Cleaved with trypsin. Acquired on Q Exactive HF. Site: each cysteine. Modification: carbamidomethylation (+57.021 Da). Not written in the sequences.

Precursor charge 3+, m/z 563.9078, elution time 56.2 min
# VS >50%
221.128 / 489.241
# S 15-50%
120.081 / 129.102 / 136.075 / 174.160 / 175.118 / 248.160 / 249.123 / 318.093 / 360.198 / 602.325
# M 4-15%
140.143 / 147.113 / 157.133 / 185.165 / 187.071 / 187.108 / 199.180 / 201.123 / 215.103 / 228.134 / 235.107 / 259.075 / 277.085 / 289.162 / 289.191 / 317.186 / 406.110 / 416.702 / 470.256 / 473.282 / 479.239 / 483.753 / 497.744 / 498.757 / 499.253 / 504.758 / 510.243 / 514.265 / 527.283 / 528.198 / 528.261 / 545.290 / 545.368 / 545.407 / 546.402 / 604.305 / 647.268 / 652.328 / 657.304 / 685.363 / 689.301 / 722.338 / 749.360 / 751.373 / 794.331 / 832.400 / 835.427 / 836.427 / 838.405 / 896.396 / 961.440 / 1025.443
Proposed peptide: TFSDDVEM[+15.9949]M[+15.9949]LEANR
P(correct): 0.99
Mods: oxidation on M8 and oxidation on M9 | Calculated monoisotopic mass: 1688.7022 Da | Precursor error: -0.4 ppm | Matched intensity: 54% | Bonds covered: 9 of 13 | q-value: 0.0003 | Neutral mass: 1688.702 Da
Peak annotations: [(120.081, "imm F"), (175.118, "y1"), (187.108, "internal-DV-CO"), (215.103, "internal-DV"), (221.128, "a2"), (235.107, "internal-FS"), (249.123, "b2"), (259.075, "internal-EM[+15.9949]-H2O"), (277.085, "internal-EM[+15.9949]"), (289.162, "y2"), (318.093, "internal-SDD"), (360.198, "y3"), (489.241, "y4"), (602.325, "y5"), (647.268, "b6-H2O"), (685.363, "y6-CH4SO"), (749.360, "y6"), (832.400, "y7-CH4SO"), (896.396, "y7"), (961.440, "y8-CH4SO"), (1025.443, "y8")]